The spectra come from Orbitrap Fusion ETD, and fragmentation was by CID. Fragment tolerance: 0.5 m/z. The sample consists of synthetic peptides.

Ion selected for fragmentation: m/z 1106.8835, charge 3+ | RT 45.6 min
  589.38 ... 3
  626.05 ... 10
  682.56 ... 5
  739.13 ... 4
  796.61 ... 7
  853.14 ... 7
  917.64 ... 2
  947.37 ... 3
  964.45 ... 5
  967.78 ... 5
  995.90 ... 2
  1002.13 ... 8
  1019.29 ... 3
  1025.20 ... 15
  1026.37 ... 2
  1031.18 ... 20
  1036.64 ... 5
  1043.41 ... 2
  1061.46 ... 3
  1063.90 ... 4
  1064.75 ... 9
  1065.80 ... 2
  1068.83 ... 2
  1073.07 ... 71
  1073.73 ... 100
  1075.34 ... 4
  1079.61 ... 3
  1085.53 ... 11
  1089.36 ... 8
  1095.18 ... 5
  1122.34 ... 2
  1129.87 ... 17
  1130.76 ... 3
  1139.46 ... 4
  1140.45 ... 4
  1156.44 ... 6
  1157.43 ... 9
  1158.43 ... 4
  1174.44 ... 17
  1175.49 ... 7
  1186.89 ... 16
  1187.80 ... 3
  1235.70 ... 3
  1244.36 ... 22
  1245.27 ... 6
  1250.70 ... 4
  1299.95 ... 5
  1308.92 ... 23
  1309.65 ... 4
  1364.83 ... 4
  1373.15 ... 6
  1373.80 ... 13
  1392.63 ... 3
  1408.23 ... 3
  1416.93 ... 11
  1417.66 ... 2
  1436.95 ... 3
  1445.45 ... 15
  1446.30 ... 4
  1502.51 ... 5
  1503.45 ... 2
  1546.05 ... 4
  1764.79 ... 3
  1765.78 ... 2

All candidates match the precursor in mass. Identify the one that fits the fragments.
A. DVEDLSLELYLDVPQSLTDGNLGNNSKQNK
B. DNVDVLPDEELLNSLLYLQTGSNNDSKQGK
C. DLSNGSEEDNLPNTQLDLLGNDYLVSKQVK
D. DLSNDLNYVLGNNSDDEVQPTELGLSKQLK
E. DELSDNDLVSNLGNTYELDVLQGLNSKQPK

C
Matching b and y ions: 3 for A, 1 for B, 23 for C, 3 for D and 1 for E.

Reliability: 99%
Labelled peaks:
ion	m/z
y5	589.38
y11^2	626.05
y12^2	682.56
y14^2	796.61
y15^2	853.14
b9	947.37
y8	964.45
y17^2	967.78
y27^3	1002.13
y28^3	1031.18
b10-H2O	1043.41
b10	1061.46
y19^2	1073.07
y9	1079.61
y20^2	1129.87
b11-H2O	1156.44
b11-NH3	1157.43
b11-NH3 iso1	1158.43
b11	1174.44
b11 iso1	1175.49
y21^2	1186.89
y22^2	1244.36
y11	1250.70
y23^2	1308.92
y24^2	1373.15
y25^2	1416.93
y26^2	1445.45
y27^2	1502.51
y28^2	1546.05